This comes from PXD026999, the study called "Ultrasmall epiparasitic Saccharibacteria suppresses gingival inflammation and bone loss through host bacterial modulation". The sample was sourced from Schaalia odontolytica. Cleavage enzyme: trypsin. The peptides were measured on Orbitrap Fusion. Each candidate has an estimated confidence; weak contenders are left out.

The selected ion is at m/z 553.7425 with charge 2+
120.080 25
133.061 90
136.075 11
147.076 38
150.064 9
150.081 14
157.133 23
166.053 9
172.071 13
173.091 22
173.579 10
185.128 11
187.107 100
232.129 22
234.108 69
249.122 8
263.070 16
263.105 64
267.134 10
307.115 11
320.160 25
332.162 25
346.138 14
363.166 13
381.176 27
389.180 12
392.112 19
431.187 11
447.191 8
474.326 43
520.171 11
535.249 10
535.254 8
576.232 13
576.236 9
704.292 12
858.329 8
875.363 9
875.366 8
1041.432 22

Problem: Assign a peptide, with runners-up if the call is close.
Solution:
1) AIM[Oxidation]DEQGNVN (prob. 0.99)

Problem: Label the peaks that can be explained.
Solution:
m/z 133.061: y1
m/z 232.129: y2
m/z 185.128: b2
m/z 332.162: b3
m/z 447.191: b4
m/z 576.232: b5
m/z 704.292: b6
m/z 875.363: b8
m/z 858.329: b8-NH3
m/z 157.133: a2
m/z 392.112: int M[Oxidation]DE
m/z 520.171: int M[Oxidation]DEQ

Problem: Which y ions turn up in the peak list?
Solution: y1 and y2.

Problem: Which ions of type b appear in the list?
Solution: b2, b3, b4, b5, b6 and b8.